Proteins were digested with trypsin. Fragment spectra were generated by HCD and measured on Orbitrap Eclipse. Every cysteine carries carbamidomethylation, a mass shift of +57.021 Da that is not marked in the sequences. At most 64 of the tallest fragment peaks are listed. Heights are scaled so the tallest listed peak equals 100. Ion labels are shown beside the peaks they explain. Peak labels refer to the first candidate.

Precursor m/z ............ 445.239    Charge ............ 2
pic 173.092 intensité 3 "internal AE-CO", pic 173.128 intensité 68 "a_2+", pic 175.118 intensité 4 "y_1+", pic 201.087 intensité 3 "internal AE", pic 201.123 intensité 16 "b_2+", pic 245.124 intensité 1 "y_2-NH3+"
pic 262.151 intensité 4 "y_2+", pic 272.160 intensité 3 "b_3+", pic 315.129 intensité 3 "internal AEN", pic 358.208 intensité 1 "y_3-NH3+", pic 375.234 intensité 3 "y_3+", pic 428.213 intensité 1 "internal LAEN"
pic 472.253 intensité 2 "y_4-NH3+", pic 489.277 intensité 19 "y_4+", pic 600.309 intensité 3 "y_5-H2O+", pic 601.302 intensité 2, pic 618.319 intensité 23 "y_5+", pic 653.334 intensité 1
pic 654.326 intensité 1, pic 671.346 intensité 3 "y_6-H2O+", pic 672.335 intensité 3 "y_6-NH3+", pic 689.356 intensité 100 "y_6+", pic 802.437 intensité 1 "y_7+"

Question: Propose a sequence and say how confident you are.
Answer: SLAENLSR
Probability: 0.99